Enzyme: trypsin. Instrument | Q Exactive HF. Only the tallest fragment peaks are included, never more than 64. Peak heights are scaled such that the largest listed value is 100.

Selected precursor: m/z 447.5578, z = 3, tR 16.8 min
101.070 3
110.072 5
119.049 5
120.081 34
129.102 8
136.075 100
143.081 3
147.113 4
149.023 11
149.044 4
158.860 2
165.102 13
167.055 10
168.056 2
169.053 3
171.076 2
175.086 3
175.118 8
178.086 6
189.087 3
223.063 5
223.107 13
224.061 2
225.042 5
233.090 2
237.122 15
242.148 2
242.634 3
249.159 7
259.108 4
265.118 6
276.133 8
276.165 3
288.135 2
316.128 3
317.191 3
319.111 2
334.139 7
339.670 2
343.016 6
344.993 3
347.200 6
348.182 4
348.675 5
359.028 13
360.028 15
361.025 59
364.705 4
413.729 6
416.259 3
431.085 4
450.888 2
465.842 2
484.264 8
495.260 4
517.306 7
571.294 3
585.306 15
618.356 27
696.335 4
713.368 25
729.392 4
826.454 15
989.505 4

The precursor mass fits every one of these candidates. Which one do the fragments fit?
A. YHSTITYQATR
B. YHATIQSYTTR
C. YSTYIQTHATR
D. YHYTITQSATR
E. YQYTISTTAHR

The answer is C. Matched b and y ions stand at 3 for A, 2 for B, 11 for C, 4 for D and 4 for E.

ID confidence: 99%
Assigned peaks: Imm-Q = 101.070 | Imm-H = 110.072 | Imm-Y = 136.075 | y3-H2O^2 = 165.102 | internal ST-H2O = 171.076 | y1 = 175.118 | internal ST = 189.087 | a2 = 223.107 | b2-H2O = 233.090 | internal TY-CO = 237.122 | internal IQ = 242.148 | y4^2 = 242.634 | internal TY = 265.118 | y2 = 276.165 | b3-H2O = 334.139 | y3 = 347.200 | y6-H2O^2 = 348.182 | y6-NH3^2 = 348.675 | y7^2 = 413.729 | y4 = 484.264 | y8^2 = 495.260 | y5 = 585.306 | y6-NH3 = 696.335 | y6 = 713.368 | y7 = 826.454 | y8 = 989.505